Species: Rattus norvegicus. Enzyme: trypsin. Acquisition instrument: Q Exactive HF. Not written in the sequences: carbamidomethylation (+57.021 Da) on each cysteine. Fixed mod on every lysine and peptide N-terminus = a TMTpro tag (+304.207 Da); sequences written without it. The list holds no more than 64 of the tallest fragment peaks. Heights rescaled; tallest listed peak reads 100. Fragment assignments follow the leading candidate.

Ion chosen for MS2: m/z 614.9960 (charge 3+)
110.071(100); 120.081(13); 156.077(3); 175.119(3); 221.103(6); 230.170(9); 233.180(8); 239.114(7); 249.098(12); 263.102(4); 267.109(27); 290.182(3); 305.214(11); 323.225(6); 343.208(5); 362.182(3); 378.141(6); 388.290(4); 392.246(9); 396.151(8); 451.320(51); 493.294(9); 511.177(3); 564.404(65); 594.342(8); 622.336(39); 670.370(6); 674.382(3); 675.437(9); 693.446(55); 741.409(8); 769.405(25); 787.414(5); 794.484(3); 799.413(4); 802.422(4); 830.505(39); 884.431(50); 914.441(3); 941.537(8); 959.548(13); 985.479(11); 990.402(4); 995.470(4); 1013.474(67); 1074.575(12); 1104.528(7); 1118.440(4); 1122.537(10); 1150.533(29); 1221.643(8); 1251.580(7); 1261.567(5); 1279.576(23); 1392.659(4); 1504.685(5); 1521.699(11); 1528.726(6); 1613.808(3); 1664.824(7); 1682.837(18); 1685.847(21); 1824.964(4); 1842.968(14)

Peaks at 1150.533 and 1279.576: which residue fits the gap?
The separation is 129.043, consistent with glutamate (E) at residue mass 129.043.

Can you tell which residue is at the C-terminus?
K, that is, lysine.

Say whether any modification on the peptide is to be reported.
Yes. To be listed: deamidation on N5.

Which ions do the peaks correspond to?
y1 +K = 451.32, y2 +L = 564.40, y3 +E = 693.45, y4 +H = 830.51, y5 +E = 959.55, y6 +N[Deamidated] = 1074.58, y7 +F = 1221.64, b1 +S = 392.25, b2 +T = 493.29, b3 +E = 622.34, b4 +F = 769.41, b5 +N[Deamidated] = 884.43, b6 +E = 1013.47, b7 +H = 1150.53, b8 +E = 1279.58, b9 +L = 1392.66, y3-H2O = 675.44, y5-H2O = 941.54, b6-H2O = 995.47, b8-H2O = 1261.57, a3 = 594.34, a4 = 741.41, a6 = 985.48, a7 = 1122.54, a8 = 1251.58, parent = 1842.97, int. EH-CO = 239.11, int. EH-H2O = 249.10, int. FN[Deamidated] = 263.10, int. EH = 267.11, int. EHE-H2O = 378.14, int. EHE = 396.15, int. N[Deamidated]EHE = 511.18, H immonium = 110.07, F immonium = 120.08, intact tag = 305.21

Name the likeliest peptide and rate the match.
STEFN[Deamidated]EHELK
ID confidence: 99%